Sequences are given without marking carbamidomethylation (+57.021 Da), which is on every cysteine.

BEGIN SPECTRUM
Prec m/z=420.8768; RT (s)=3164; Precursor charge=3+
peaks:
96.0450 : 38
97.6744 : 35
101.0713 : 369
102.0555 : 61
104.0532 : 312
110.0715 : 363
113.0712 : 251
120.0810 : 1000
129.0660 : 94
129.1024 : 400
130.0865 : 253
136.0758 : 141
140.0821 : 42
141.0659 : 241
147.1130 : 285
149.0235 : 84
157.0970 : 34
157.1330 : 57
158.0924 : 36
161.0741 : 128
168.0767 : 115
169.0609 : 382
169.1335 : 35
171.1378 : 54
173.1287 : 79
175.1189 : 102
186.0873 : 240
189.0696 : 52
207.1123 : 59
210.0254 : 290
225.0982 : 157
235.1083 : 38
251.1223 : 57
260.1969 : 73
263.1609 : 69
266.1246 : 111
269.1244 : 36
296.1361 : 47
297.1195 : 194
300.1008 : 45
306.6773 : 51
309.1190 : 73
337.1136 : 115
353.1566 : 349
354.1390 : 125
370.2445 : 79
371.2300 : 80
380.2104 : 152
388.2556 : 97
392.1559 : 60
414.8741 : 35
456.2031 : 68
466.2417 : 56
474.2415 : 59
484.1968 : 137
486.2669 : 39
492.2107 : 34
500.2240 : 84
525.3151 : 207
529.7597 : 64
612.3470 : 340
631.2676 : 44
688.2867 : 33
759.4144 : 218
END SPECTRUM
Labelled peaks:
y1 147.1130
y2 260.1969
y3 388.2556
y4 525.3151
y4^2 263.1609
y5 612.3470
y5^2 306.6773
y6 759.4144
y6^2 380.2104
y8^2 474.2415
b2 186.0873
y1-H2O 129.1024
y1-NH3 130.0865
y3-H2O 370.2445
y3-NH3 371.2300
y9-NH3^2 529.7597
b2-H2O 168.0767
b2-NH3 169.0609
b3-H2O 296.1361
b3-NH3 297.1195
b4-H2O 353.1566
b4-NH3 354.1390
b5-H2O 484.1968
b6-H2O 631.2676
b9-H2O^2 492.2107
a1 101.0713
a2 158.0924
prec-H2O^3 414.8741
int(GM-CO) 161.0741
int(GM) 189.0696
int(FS-CO) 207.1123
int(SH) 225.0982
int(FS) 235.1083
int(HQ) 266.1246
int(SHQL) 466.2417
int(FSHQ) 500.2240
immonium M 104.0532
immonium H 110.0715
immonium F 120.0810
Candidate peptides:
1. QGQGMFSHQLK, probability 0.99
Theoretical neutral mass: 1259.6081 Da
Mass error: +0.4 ppm
Neutral mass: 1259.609 Da

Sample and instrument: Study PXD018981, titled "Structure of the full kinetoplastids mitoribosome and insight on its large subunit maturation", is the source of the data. Organisms in this study: Leishmania tarentolae and Trypanosoma cruzi cruzi. Cleaved with trypsin. Instrument = Q Exactive; fragmentation = HCD.